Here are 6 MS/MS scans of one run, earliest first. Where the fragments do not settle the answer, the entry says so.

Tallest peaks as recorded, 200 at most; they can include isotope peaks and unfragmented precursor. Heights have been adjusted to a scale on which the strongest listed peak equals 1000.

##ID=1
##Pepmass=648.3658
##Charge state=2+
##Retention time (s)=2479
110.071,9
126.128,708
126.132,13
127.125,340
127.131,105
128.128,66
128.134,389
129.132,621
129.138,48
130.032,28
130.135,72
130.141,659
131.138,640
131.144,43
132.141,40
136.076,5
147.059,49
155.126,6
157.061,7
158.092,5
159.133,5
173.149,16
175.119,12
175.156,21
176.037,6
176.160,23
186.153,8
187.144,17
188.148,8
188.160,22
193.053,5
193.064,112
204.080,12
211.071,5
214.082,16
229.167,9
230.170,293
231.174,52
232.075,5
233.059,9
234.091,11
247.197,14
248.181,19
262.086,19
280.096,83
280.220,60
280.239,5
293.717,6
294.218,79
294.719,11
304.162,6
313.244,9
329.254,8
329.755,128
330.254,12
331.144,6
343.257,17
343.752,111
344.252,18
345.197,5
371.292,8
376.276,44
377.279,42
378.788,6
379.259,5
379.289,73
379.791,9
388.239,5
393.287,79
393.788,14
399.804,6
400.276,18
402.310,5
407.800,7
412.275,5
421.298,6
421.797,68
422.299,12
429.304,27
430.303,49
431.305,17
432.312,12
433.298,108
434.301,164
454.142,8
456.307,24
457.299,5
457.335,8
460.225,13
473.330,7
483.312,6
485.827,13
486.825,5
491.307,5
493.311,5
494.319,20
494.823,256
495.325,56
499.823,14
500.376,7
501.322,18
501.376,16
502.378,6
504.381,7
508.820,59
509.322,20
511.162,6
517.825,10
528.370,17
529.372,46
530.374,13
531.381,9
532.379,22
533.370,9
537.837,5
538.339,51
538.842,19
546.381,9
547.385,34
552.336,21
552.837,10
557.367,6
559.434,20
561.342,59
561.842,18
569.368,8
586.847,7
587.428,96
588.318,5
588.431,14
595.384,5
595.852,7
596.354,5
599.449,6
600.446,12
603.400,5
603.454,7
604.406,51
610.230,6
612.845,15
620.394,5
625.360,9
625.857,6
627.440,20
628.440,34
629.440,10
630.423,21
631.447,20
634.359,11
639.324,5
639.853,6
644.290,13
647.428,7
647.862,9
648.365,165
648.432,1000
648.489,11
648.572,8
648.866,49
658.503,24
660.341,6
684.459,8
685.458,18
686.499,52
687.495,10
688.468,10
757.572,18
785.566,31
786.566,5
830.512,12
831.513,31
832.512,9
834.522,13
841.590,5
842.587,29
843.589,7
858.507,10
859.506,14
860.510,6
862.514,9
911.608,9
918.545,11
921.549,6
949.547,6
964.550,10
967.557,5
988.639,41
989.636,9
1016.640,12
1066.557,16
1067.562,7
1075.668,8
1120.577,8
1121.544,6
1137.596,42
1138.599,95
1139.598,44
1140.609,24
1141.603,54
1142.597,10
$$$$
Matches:
  [+229.1629]-K[+229.1629]VVGC[+71.0371]SC[+71.0371], probability 0.80
Peaks accounted for: 193.064 y1 +C[+71.0371]; 280.096 y2 +S; 454.142 y3 +C[+71.0371]; 511.162 y4 +G; 610.230 y5 +V; 587.428 b1 +[+229.1629]-K[+229.1629]; 686.499 b2 +V; 785.566 b3 +V; 842.587 b4 +G; 421.797 b4²⁺; 1016.640 b5 +C[+71.0371]; 508.820 b5²⁺; 552.336 b6²⁺ +S; 262.086 y2-H2O; 559.434 a1; 658.503 a2; 757.572 a3; 988.639 a5; 639.853 precursor-NH3²⁺; 648.365 precursor²⁺; 230.170 intact tag; 126.128 tag reporter; 126.132 tag reporter; 127.125 tag reporter; 127.131 tag reporter; 128.128 tag reporter; 128.134 tag reporter; 129.132 tag reporter; 129.138 tag reporter; 130.135 tag reporter; 130.141 tag reporter; 131.138 tag reporter; 131.144 tag reporter; 132.141 tag reporter M+1; 231.174 intact tag M+1; 422.299 b4²⁺ M+1; 509.322 b5²⁺ M+1; 552.837 b6²⁺ M+1; 588.431 b1 M+1; 786.566 b3 M+1; 843.589 b4 M+1; 989.636 a5 M+1

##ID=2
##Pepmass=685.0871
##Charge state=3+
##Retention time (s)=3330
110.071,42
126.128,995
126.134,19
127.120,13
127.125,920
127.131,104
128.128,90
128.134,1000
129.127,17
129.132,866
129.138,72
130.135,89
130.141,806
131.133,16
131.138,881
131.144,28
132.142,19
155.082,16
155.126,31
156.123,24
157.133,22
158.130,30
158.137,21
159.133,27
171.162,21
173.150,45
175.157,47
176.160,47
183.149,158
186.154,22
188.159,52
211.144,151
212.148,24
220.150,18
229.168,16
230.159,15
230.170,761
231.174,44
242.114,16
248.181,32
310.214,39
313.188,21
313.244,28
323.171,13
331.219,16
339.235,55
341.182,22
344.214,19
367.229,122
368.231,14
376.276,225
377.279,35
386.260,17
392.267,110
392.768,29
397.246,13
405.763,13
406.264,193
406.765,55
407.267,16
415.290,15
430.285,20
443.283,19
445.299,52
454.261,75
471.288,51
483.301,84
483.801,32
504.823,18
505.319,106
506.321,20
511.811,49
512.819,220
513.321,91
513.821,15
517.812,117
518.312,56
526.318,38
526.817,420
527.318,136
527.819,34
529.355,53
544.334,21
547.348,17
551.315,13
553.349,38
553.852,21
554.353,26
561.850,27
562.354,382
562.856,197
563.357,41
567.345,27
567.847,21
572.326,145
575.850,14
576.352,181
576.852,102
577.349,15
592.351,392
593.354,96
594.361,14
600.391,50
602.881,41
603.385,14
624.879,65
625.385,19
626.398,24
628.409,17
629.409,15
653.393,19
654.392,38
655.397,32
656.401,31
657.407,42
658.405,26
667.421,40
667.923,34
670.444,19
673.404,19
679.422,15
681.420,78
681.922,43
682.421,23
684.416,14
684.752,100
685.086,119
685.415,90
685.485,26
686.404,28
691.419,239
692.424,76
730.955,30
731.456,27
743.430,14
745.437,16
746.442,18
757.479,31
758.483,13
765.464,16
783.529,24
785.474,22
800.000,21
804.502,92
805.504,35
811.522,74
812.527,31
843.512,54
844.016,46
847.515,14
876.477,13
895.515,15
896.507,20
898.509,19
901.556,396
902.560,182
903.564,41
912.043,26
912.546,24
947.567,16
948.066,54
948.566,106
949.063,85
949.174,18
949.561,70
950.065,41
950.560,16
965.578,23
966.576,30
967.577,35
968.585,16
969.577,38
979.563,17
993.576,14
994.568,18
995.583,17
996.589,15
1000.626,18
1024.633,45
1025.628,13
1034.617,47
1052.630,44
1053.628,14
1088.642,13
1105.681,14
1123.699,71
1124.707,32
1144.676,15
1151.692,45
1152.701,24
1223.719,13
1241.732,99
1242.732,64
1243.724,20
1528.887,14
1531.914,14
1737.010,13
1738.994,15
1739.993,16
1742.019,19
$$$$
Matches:
  (tmt)-HSK(tmt)PGSVPLVSEK(tmt) picked at isotope +1, probability 0.99
Peaks accounted for: 376.276 y1 +K(tmt); 505.319 y2 +E; 592.351 y3 +S; 691.419 y4 +V; 804.502 y5 +L; 901.556 y6 +P; 1000.626 y7 +V; 544.334 y8²⁺ +S; 1144.676 y9 +G; 1241.732 y10 +P; 800.000 y11²⁺ +K(tmt); 843.512 y12²⁺ +S; 367.229 b1 +(tmt)-H; 454.261 b2 +S; 811.522 b3 +K(tmt); 406.264 b3²⁺; 483.301 b5²⁺ +PG; 1052.630 b6 +S; 526.817 b6²⁺; 1151.692 b7 +V; 576.352 b7²⁺; 624.879 b8²⁺ +P; 681.420 b9²⁺ +L; 730.955 b10²⁺ +V; 673.404 y4-H2O; 1223.719 y10-H2O; 948.566 b5-NH3; 1034.617 b6-H2O; 517.812 b6-H2O²⁺; 567.345 b7-H2O²⁺; 765.464 b11-H2O²⁺; 339.235 a1; 783.529 a3; 1024.633 a6; 1123.699 a7; 684.752 precursor³⁺; 155.082 PG internal; 183.149 PL-CO internal; 211.144 PL internal; 242.114 PGS internal; 310.214 VPL internal; 341.182 PGSV internal; 397.246 SVPL internal; 445.299 SK(tmt) internal; 110.071 H immonium; 230.170 intact tag; 126.128 tag reporter; 126.134 tag reporter; 127.120 tag reporter; 127.125 tag reporter; 127.131 tag reporter; 128.128 tag reporter; 128.134 tag reporter; 129.127 tag reporter; 129.132 tag reporter; 129.138 tag reporter; 130.135 tag reporter; 130.141 tag reporter; 131.133 tag reporter; 131.138 tag reporter; 131.144 tag reporter; 132.142 tag reporter M+1; 212.148 PL internal M+1; 231.174 intact tag M+1; 368.231 b1 M+1; 377.279 y1 M+1; 406.765 b3²⁺ M+1; 407.267 b3²⁺ M+2; 483.801 b5²⁺ M+1; 506.321 y2 M+1; 518.312 b6-H2O²⁺ M+1; 527.318 b6²⁺ M+1; 527.819 b6²⁺ M+2; 567.847 b7-H2O²⁺ M+1; 576.852 b7²⁺ M+1; 577.349 b7²⁺ M+2; 593.354 y3 M+1; 594.361 y3 M+2; 625.385 b8²⁺ M+1; 681.922 b9²⁺ M+1; 682.421 b9²⁺ M+2; 685.086 precursor³⁺ M+1; 685.415 precursor³⁺ M+2; 692.424 y4 M+1; 731.456 b10²⁺ M+1; 805.504 y5 M+1; 812.527 b3 M+1; 844.016 y12²⁺ M+1; 902.560 y6 M+1; 903.564 y6 M+2; 1025.628 a6 M+1; 1053.628 b6 M+1; 1124.707 a7 M+1; 1152.701 b7 M+1; 1242.732 y10 M+1

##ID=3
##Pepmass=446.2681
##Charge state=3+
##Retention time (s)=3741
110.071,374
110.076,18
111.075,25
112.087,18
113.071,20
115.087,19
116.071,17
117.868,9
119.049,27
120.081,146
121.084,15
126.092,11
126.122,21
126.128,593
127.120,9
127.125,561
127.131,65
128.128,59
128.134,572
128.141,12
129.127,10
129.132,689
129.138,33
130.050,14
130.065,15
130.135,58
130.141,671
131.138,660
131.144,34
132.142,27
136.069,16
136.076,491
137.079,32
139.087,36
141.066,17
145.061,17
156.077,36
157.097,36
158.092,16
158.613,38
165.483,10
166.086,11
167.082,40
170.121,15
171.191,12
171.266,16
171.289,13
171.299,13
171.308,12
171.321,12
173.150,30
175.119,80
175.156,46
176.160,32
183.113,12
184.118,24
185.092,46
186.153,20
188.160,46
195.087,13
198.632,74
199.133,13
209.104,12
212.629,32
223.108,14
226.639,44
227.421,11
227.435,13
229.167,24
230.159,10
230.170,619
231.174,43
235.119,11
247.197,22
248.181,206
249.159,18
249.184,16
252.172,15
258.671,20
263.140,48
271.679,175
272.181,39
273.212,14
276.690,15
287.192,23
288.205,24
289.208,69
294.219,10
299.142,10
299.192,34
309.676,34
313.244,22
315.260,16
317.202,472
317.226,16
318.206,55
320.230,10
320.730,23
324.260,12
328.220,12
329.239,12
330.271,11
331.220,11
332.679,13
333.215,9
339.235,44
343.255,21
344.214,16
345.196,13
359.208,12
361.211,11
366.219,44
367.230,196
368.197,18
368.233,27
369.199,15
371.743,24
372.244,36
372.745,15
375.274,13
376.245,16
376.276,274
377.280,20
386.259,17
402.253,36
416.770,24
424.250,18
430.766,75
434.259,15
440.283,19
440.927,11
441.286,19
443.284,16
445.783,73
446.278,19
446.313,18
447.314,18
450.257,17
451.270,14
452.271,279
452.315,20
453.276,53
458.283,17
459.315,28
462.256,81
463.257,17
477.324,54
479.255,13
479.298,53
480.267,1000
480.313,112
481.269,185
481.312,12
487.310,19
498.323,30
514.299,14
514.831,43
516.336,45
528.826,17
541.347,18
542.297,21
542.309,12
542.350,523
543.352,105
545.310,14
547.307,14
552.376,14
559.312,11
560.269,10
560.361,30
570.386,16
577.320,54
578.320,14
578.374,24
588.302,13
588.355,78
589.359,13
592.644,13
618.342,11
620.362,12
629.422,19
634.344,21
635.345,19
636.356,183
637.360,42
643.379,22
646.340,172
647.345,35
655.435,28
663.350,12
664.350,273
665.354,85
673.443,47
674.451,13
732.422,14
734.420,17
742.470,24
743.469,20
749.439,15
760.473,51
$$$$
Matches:
  (tmt)-SYPSLT(-h2o)TK(tmt), probability 0.80
Peaks accounted for: 376.276 y1 +K(tmt); 477.324 y2 +T; 560.361 y3 +T(-h2o); 673.443 y4 +L; 760.473 y5 +S; 317.202 b1 +(tmt)-S; 480.267 b2 +Y; 577.320 b3 +P; 664.350 b4 +S; 459.315 y2-H2O; 230.159 y2-H2O²⁺; 542.350 y3-H2O; 271.679 y3-H2O²⁺; 655.435 y4-H2O; 328.220 y4-H2O²⁺; 742.470 y5-H2O; 462.256 b2-H2O; 559.312 b3-H2O; 646.340 b4-H2O; 289.208 a1; 452.271 a2; 636.356 a4; 157.097 PS-CO internal; 167.082 PS-H2O internal; 185.092 PS internal; 136.076 Y immonium; 230.170 intact tag; 126.122 tag reporter; 126.128 tag reporter; 127.120 tag reporter; 127.125 tag reporter; 127.131 tag reporter; 128.128 tag reporter; 128.134 tag reporter; 128.141 tag reporter; 129.127 tag reporter; 129.132 tag reporter; 129.138 tag reporter; 130.135 tag reporter; 130.141 tag reporter; 131.138 tag reporter; 131.144 tag reporter; 132.142 tag reporter M+1; 137.079 Y immonium M+1; 231.174 intact tag M+1; 272.181 y3-H2O²⁺ M+1; 318.206 b1 M+1; 377.280 y1 M+1; 453.276 a2 M+1; 463.257 b2-H2O M+1; 481.269 b2 M+1; 543.352 y3-H2O M+1; 578.320 b3 M+1; 637.360 a4 M+1; 647.345 b4-H2O M+1; 665.354 b4 M+1; 674.451 y4 M+1; 743.469 y5-H2O M+1

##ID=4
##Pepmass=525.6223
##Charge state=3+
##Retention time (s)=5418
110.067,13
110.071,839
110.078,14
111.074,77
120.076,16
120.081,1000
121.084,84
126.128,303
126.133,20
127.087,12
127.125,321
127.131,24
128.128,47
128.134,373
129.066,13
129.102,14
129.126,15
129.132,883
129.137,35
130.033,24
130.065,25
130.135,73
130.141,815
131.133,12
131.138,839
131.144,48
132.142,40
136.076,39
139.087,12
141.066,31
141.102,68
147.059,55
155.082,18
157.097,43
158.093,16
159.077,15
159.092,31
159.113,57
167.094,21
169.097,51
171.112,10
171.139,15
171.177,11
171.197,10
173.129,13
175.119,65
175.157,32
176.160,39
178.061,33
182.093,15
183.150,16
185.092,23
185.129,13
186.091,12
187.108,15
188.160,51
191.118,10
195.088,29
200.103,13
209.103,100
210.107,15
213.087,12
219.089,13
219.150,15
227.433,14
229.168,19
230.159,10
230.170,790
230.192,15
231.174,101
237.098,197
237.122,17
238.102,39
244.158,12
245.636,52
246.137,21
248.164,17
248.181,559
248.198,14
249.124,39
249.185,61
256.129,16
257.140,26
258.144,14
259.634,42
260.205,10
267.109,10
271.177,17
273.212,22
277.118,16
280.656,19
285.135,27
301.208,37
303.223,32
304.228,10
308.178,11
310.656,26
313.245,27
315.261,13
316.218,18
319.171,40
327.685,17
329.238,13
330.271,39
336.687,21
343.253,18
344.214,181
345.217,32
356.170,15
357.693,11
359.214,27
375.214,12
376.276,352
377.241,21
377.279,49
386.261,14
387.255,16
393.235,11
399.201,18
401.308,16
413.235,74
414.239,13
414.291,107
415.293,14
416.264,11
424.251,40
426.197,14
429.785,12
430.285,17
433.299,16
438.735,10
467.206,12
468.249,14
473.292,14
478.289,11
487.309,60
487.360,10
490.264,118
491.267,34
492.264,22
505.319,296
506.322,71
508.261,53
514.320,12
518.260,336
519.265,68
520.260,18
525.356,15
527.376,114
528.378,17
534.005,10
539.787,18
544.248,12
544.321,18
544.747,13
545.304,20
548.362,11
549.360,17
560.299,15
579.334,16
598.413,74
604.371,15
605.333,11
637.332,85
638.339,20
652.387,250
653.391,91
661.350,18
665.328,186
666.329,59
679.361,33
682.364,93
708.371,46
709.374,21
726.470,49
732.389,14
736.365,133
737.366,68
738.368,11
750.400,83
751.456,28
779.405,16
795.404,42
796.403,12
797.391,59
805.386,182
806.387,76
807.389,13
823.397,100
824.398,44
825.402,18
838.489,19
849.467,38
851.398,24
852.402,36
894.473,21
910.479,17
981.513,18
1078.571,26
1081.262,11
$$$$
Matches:
  [+229.1629]-NC[+71.0371]FASVFEK[+229.1629] picked at isotope +1, probability 0.90
Peaks accounted for: 376.276 y1 +K[+229.1629]; 505.319 y2 +E; 652.387 y3 +F; 751.456 y4 +V; 838.489 y5 +S; 344.214 b1 +[+229.1629]-N; 518.260 b2 +C[+71.0371]; 665.328 b3 +F; 736.365 b4 +A; 823.397 b5 +S; 487.309 y2-H2O; 244.158 y2-H2O²⁺; 805.386 b5-H2O; 316.218 a1; 490.264 a2; 637.332 a3; 708.371 a4; 795.404 a5; 258.144 ASV internal; 120.081 F immonium; 230.170 intact tag; 126.128 tag reporter; 126.133 tag reporter; 127.125 tag reporter; 127.131 tag reporter; 128.128 tag reporter; 128.134 tag reporter; 129.126 tag reporter; 129.132 tag reporter; 129.137 tag reporter; 130.135 tag reporter; 130.141 tag reporter; 131.133 tag reporter; 131.138 tag reporter; 131.144 tag reporter; 121.084 F immonium M+1; 132.142 tag reporter M+1; 231.174 intact tag M+1; 345.217 b1 M+1; 377.279 y1 M+1; 491.267 a2 M+1; 506.322 y2 M+1; 519.265 b2 M+1; 638.339 a3 M+1; 653.391 y3 M+1; 666.329 b3 M+1; 709.374 a4 M+1; 737.366 b4 M+1; 738.368 b4 M+2; 796.403 a5 M+1; 806.387 b5-H2O M+1; 807.389 b5-H2O M+2; 824.398 b5 M+1; 825.402 b5 M+2

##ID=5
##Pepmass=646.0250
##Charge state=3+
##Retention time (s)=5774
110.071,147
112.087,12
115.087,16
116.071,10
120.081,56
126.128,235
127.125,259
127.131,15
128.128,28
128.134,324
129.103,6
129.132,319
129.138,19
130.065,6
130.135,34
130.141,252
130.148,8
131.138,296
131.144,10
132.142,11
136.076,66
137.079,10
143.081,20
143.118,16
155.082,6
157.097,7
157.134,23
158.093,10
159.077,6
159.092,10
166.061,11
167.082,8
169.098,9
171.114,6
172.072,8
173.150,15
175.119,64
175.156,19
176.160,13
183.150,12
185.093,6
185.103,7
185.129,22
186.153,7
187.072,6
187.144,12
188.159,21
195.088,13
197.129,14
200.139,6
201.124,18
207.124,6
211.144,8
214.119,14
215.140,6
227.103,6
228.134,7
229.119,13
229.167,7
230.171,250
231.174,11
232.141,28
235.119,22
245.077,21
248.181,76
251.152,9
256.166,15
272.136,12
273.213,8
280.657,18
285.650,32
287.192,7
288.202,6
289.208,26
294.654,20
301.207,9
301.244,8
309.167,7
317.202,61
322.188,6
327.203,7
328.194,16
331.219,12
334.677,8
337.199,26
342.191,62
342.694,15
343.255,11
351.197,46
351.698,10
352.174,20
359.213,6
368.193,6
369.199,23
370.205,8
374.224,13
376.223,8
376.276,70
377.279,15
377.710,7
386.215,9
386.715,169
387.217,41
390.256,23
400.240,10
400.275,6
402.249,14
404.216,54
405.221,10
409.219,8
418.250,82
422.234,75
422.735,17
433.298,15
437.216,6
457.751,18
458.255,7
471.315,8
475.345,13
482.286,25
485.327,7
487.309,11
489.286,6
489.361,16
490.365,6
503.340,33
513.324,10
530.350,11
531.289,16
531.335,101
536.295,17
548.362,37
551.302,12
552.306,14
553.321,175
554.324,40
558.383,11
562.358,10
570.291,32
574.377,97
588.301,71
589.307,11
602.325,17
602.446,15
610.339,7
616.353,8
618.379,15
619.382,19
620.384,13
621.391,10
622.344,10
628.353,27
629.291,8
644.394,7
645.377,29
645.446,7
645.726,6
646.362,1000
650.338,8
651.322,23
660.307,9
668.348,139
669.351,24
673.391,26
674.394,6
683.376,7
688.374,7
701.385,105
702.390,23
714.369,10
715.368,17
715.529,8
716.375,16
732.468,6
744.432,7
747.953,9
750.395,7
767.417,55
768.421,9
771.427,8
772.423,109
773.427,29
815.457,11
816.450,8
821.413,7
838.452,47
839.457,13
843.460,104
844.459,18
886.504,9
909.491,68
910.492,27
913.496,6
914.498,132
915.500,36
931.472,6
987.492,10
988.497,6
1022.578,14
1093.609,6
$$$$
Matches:
  [+229.1629]-C[+71.0371]PSIAAAIAAVN[+0.9840]ALHGR, probability 0.90
Peaks accounted for: 175.119 y1 +R; 232.141 y2 +G; 369.199 y3 +H; 185.103 y3²⁺; 482.286 y4 +L; 553.321 y5 +A; 668.348 y6 +N[+0.9840]; 334.677 y6²⁺; 767.417 y7 +V; 838.452 y8 +A; 909.491 y9 +A; 1022.578 y10 +I; 1093.609 y11 +A; 404.216 b1 +[+229.1629]-C[+71.0371]; 588.301 b3 +PS; 701.385 b4 +I; 772.423 b5 +A; 843.460 b6 +A; 914.498 b7 +A; 158.093 y1-NH3; 352.174 y3-NH3; 536.295 y5-NH3; 651.322 y6-NH3; 750.395 y7-NH3; 570.291 b3-H2O; 683.376 b4-H2O; 376.223 a1; 673.391 a4; 744.432 a5; 886.504 a7; 214.119 AAA internal; 256.166 IAA internal; 322.188 ALH internal; 327.203 IAAA internal; 437.216 N[+0.9840]ALH internal; 110.071 H immonium; 112.087 R-NH3 immonium; 230.171 intact tag; 126.128 tag reporter; 127.125 tag reporter; 127.131 tag reporter; 128.128 tag reporter; 128.134 tag reporter; 129.132 tag reporter; 129.138 tag reporter; 130.135 tag reporter; 130.141 tag reporter; 130.148 tag reporter; 131.138 tag reporter; 131.144 tag reporter; 132.142 tag reporter M+1; 231.174 intact tag M+1; 370.205 y3 M+1; 405.221 b1 M+1; 554.324 y5 M+1; 589.307 b3 M+1; 669.351 y6 M+1; 674.394 a4 M+1; 702.390 b4 M+1; 768.421 y7 M+1; 773.427 b5 M+1; 839.457 y8 M+1; 844.459 b6 M+1; 910.492 y9 M+1; 915.500 b7 M+1

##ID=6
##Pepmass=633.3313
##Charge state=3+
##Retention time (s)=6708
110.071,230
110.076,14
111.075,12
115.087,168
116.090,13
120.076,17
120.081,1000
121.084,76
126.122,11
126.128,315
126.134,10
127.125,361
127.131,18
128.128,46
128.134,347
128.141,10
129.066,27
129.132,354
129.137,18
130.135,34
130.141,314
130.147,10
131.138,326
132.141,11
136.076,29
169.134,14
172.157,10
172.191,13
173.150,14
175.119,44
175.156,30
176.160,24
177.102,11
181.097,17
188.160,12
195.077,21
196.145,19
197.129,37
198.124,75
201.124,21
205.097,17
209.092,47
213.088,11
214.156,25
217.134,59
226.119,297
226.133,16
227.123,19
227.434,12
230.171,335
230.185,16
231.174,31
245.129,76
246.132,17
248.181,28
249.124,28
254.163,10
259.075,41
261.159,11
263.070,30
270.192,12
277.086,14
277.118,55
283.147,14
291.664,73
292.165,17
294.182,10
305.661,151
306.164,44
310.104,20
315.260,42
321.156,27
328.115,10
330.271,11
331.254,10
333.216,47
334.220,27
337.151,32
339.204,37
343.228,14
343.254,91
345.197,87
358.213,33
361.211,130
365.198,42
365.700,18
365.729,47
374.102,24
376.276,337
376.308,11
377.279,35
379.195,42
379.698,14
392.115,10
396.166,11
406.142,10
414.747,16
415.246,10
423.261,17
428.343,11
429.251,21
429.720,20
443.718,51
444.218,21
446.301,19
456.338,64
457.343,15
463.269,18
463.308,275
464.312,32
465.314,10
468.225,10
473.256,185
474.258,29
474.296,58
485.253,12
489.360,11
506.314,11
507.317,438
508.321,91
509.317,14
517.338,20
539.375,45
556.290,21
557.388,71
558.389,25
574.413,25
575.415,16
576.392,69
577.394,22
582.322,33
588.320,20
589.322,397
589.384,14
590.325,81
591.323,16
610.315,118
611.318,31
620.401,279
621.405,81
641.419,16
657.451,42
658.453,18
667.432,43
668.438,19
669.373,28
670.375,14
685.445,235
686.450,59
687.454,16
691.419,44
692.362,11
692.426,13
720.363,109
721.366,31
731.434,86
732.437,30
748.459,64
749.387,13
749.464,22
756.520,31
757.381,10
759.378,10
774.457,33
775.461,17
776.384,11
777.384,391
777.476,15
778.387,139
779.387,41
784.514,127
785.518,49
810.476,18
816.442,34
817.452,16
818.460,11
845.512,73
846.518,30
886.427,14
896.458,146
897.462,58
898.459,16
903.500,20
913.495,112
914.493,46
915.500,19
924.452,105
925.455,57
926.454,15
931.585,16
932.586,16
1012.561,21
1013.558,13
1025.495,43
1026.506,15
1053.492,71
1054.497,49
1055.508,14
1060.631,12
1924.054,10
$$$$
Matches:
  (tmt)-N(deam)QHFEVPFIAFYR, probability 0.95
Peaks accounted for: 175.119 y1 +R; 485.253 y3 +FY; 556.290 y4 +A; 669.373 y5 +I; 816.442 y6 +F; 913.495 y7 +P; 1012.561 y8 +V; 345.197 b1 +(tmt)-N(deam); 473.256 b2 +Q; 610.315 b3 +H; 305.661 b3²⁺; 757.381 b4 +F; 379.195 b4²⁺; 886.427 b5 +E; 443.718 b5²⁺; 321.156 y2-NH3; 468.225 y3-NH3; 582.322 a3; 358.213 PFI internal; 429.251 PFIA internal; 110.071 H immonium; 120.081 F immonium; 136.076 Y immonium; 230.171 intact tag; 126.122 tag reporter; 126.128 tag reporter; 126.134 tag reporter; 127.125 tag reporter; 127.131 tag reporter; 128.128 tag reporter; 128.134 tag reporter; 128.141 tag reporter; 129.132 tag reporter; 129.137 tag reporter; 130.135 tag reporter; 130.141 tag reporter; 130.147 tag reporter; 131.138 tag reporter; 111.075 H immonium M+1; 121.084 F immonium M+1; 132.141 tag reporter M+1; 231.174 intact tag M+1; 306.164 b3²⁺ M+1; 379.698 b4²⁺ M+1; 444.218 b5²⁺ M+1; 474.258 b2 M+1; 611.318 b3 M+1; 670.375 y5 M+1; 817.452 y6 M+1; 818.460 y6 M+2; 914.493 y7 M+1; 915.500 y7 M+2; 1013.558 y8 M+1

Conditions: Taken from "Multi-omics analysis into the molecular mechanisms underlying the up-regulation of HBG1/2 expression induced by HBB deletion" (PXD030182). The sample derives from Homo sapiens. The study asks how homozygous knockout of HBB in the human erythroid progenitor cell line HUDEP2 leads to up-regulation of HBG1/2 (fetal globin). Wild-type and HBB-knockout cells (three biological replicates each) were compared by ATAC-seq, RNA-seq, TMT-labelled proteomics and TiO2-enriched phosphoproteomics. Experimental condition: strain: HUDEP2; material: cells; mixed conditions: wild type and HBB knockout. The proteins had been digested by trypsin. Mass spectrometer: LTQ Orbitrap. Fragmentation method: HCD.